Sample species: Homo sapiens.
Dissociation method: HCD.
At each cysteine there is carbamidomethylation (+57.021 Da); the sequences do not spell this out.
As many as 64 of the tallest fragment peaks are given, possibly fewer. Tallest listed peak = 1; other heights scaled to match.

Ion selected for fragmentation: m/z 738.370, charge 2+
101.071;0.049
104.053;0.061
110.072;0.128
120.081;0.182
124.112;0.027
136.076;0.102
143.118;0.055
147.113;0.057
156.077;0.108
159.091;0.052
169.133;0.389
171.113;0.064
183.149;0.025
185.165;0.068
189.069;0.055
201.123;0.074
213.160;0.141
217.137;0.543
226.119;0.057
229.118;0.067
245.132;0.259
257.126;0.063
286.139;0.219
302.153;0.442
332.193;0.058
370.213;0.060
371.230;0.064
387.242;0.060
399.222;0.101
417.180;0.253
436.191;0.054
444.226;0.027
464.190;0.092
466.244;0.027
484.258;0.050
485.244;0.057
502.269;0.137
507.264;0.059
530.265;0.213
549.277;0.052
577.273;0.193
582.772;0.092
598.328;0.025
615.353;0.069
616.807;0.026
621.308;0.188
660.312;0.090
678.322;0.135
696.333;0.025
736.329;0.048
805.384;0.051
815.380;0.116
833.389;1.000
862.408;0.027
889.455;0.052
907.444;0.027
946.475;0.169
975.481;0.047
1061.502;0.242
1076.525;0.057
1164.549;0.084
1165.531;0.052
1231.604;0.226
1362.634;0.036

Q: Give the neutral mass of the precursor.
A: 1474.725 Da, i.e. (m/z − 1.00728) × 2.

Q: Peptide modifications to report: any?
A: No modification to report.

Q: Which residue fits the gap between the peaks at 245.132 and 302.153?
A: The difference is 57.021, which corresponds to glycine (G), residue mass 57.021.

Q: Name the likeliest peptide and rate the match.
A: IMGLDLPDGGHLTH
Chance of being right: 99%

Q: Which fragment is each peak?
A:
mz,ion
833.39,y_8
217.14,a_2
302.15,b_3
245.13,b_2
417.18,internal MGLD
1061.50,y_10
1231.60,y_12
286.14,internal GLD
530.27,b_5
577.27,internal PDGGHL
621.31,y_6
946.48,y_9
502.27,a_5
110.07,immonium H
815.38,y_8-H2O
156.08,y_1
399.22,internal GLDL
464.19,internal PDGGH
201.12,internal LD-CO
229.12,internal LD
171.11,internal GL
257.13,y_2
104.05,immonium M
370.21,y_3
507.26,y_4
143.12,internal GL-CO
189.07,internal MG
736.33,y_7
1362.63,y_13

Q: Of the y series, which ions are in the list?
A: y1, y2, y3, y4, y6, y7, y8, y9, y10, y12 and y13.

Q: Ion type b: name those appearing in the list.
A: b2, b3 and b5.

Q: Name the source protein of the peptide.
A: Serine hydroxymethyltransferase, cytosolic (SHMT1, P34896), residues 138 to 151; number of other genes with the same peptide: 1.

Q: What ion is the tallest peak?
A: The peak at m/z 833.389 is assigned to y_8, which represents the last 8 residues (PDGGHLTH), charge 1+.